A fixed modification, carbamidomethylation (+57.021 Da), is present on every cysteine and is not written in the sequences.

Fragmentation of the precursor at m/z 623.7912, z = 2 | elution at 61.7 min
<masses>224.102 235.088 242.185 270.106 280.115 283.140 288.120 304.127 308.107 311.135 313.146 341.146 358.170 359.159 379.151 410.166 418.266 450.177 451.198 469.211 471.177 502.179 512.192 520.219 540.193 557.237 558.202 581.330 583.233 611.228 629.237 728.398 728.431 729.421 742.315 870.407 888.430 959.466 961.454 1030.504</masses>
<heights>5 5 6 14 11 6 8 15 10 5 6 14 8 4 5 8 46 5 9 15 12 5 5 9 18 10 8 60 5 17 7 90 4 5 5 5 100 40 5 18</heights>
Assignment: ESAACFYSALK, 99%
Formula: C55H83N13O18S | Monoisotopic mass: 1245.5700 Da | Mass error: -1.7 ppm | Explained intensity: 69% | Bond coverage: 6 of 10 | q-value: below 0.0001 | Protein: Mitochondrial import receptor subunit tom20 (tom20, O14225) | Residues: 105-115 | Organism: Schizosaccharomyces pombe
Interpreted peaks: 418.266 y4; 581.330 y5; 728.398 y6; 888.430 y7; 959.466 y8; 1030.504 y9; 288.120 b3; 359.159 b4; 242.185 y2-H2O; 270.106 b3-H2O; 341.146 b4-H2O; 308.107 internal CF; 450.177 internal AACF; 469.211 internal FYSA; 558.202 internal CFYS

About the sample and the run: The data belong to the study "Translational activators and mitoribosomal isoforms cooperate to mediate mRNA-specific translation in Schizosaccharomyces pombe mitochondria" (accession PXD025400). Derived from Schizosaccharomyces pombe 927. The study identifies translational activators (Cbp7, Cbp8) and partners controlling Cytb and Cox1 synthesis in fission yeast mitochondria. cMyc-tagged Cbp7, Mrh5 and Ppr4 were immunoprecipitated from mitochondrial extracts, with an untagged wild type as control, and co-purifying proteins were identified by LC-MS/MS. Sample conditions: material: mitochondria; extract: anti-cMyc immunoprecipitate. Digestion was done with trypsin. The instrument in this experiment was timsTOF Pro.